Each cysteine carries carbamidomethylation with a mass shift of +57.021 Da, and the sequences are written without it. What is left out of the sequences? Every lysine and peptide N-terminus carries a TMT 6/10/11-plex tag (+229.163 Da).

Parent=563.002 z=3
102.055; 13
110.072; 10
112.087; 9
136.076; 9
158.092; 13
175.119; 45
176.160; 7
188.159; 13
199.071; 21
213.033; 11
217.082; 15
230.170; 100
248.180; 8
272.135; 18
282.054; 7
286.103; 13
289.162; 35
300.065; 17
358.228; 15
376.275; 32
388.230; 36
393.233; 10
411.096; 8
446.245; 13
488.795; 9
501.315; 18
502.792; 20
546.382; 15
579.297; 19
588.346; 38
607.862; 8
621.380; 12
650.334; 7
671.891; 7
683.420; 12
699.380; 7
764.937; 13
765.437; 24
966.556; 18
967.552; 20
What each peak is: 175.119 is y1+ +R, 683.420 is y6+, 621.380 is y9++ +SNK, 446.245 is b2+ +TD, 502.792 is b5++ +SNK, 607.862 is b7++ +PL, 671.891 is b8++ +Q, 158.092 is y1-NH3+, 112.087 is Imm-R-NH3, 230.170 is tag ion
Leading candidate: TDSNKPLQLGR
Estimated confidence: almost certain
Other possibilities: none found
Modified residues: only the fixed ones
Elemental formula: C67[13C]8H129N19[15N]2O22
Monoisotopic mass: 1685.9830 Da
Intensity explained: 33%
Cleavages seen: 5 of 10
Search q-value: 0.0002
Neutral mass: 1685.984 Da

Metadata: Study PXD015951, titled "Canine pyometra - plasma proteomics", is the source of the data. Material from Canis lupus familiaris was analysed. Conditions of this sample: material: blood plasma. Proteins were proteolysed with trypsin. MS/MS acquired on Q Exactive Plus.